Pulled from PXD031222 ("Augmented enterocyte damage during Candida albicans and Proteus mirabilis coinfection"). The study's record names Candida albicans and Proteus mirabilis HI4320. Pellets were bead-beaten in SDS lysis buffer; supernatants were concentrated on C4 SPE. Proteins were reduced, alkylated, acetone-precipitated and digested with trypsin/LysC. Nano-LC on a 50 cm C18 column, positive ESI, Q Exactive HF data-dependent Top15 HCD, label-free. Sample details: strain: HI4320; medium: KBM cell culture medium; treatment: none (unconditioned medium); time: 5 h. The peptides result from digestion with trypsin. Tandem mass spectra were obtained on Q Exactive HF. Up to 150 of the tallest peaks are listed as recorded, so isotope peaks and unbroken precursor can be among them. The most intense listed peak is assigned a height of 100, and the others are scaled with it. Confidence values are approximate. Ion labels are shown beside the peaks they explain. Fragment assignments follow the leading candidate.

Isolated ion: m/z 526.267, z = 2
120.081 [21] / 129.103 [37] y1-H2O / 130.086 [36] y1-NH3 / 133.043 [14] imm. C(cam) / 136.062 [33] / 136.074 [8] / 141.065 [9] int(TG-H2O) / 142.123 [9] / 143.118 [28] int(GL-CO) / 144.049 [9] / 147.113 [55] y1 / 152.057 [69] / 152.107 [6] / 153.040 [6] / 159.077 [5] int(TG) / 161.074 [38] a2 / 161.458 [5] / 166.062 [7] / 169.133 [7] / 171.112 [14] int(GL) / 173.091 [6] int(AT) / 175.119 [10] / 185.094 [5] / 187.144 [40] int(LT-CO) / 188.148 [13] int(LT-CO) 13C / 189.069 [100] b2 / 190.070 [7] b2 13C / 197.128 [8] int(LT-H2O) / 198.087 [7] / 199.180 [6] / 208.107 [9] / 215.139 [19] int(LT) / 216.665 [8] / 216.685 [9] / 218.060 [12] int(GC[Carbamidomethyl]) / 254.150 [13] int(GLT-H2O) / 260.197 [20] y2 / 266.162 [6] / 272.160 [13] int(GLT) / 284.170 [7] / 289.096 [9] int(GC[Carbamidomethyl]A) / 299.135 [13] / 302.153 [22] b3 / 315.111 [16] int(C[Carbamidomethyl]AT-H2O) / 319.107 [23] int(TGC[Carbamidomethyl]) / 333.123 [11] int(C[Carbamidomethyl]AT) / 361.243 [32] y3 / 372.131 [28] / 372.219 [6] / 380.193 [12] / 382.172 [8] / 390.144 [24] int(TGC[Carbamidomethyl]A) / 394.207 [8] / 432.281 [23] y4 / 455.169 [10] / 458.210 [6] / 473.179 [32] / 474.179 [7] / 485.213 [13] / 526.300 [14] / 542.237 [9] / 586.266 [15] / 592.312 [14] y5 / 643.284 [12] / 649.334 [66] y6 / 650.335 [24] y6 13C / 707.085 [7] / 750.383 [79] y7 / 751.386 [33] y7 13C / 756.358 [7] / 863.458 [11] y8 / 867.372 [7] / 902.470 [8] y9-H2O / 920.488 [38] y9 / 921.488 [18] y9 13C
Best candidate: MGLTGC[Carbamidomethyl]ATIK
How sure: 99%
Modifications: carbamidomethylation on C6
Cleavages seen: 9 of 9
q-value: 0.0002
Peptide ends: one end was not made by the enzyme
Residues the ladder does not order: none